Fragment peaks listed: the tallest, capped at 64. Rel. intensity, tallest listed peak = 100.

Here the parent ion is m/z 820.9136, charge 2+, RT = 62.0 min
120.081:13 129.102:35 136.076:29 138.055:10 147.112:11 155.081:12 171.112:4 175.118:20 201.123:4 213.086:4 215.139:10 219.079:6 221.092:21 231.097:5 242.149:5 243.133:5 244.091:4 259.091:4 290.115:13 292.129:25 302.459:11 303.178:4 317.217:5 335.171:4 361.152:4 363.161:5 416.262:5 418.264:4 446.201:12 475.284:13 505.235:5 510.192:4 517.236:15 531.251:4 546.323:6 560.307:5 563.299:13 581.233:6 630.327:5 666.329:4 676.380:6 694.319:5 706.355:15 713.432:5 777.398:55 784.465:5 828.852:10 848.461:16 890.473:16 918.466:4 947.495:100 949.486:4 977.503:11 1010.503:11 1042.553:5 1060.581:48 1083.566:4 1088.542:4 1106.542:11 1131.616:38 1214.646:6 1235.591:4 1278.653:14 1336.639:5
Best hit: YGAAM[Oxidation]ALGIAC[Carbamidomethyl]AGTGLK
Conf.: 99%
PTMs: oxidation on M5 and carbamidomethylation on C11
Molecular formula: C70H117N19O22S2
Theoretical neutral mass: 1639.8062 Da
Mass error: +3.9 ppm
Explained intensity: 68%
Bonds covered: 14 of 16
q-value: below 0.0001
Taxon: Nasonia vitripennis
Neutral mass: 1639.813 Da
Stretches of unproven order: Y1-G2, G15-L16
Ions assigned: 129.102 [y1-H2O], 136.076 [immonium Y], 147.112 [y1], 171.112 [int. LG], 219.079 [int. AM[Oxidation]], 221.092 [b2], 242.149 [int. ALG], 290.115 [int. AAM[Oxidation]], 292.129 [b3], 317.217 [y3], 335.171 [a4], 361.152 [int. AAM[Oxidation]A], 363.161 [b4], 418.264 [y4], 446.201 [b5-CH4SO], 475.284 [y5], 517.236 [b6-CH4SO], 546.323 [y6], 581.233 [b6], 630.327 [b7-CH4SO], 666.329 [a7], 694.319 [b7], 706.355 [y7], 777.398 [y8], 890.473 [y9], 947.495 [y10], 1060.581 [y11], 1131.616 [y12], 1214.646 [y13-CH4SO], 1278.653 [y13]
Likely interfering peptide: LEKGPPTSAELTEEEATLM[Oxidation]LQR, charge 3, m/z 820.42; its peaks: 175.118 [y1], 243.133 [b2], 303.178 [y2], 416.262 [y3], 563.299 [y4], 676.380 [y5], 848.461 [y7], 977.503 [y8], 1106.542 [y9], 1235.591 [y10], 1336.639 [y11]

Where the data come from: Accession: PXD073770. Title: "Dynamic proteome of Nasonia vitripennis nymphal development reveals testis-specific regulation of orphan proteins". Sample species: Nasonia vitripennis. Enzyme used for proteolysis: trypsin. Spectrometer: Q Exactive HF.